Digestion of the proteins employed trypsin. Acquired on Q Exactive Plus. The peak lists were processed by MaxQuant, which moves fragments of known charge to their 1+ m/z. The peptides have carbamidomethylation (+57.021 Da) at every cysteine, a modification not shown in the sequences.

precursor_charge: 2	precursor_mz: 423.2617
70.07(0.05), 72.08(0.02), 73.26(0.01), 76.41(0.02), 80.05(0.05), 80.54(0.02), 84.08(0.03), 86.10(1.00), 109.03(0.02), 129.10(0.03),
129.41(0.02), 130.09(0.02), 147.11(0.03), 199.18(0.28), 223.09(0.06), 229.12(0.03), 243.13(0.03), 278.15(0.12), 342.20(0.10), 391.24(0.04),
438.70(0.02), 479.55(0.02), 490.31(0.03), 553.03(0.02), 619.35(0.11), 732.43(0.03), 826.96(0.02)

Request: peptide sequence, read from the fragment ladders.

With a charge of 2+, the precursor at m/z 423.2617 amounts to 844.509 Da as a neutral molecule.

y ladder, read from the C-terminal end, beginning with water plus a proton (19.018):
y1 147.11: +128.09 = K
y2 278.15: +131.04 = M
y3 391.24: +113.09 = L/I
y4 490.31: +99.07 = V
y5 619.35: +129.04 = E
y6 732.43: +113.08 = L/I
From the last y ion to the intact peptide (MH+): 113.09 = L/I

The peptide comes out as LLEVLMK, calculated mass 844.509 Da. The masses do not tell L from I, so that choice is not read from the ladders.

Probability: 0.99
Annotation: 72.08 V immonium | 84.08 K-17 immonium | 86.10 L/I immonium | 129.10 y1-18 | 130.09 y1-17 | 147.11 y1 | 199.18 a2 | 229.12 internal-EV | 243.13 internal-LE | 278.15 y2 | 342.20 internal-LEV | 391.24 y3 | 490.31 y4 | 619.35 y5 | 732.43 y6